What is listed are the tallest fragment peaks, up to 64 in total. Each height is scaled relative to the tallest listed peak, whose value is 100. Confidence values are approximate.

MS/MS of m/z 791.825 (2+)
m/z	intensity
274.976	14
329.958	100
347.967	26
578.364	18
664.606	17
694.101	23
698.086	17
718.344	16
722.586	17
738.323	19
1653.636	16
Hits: unknown
Measured neutral mass: 1581.635 Da

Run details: Sample from Homo sapiens. Protease for the digest: trypsin. MS used: Q Exactive HF-X. Peaks come from MaxQuant's processed lists, in which most multiply charged fragments are given as 1+.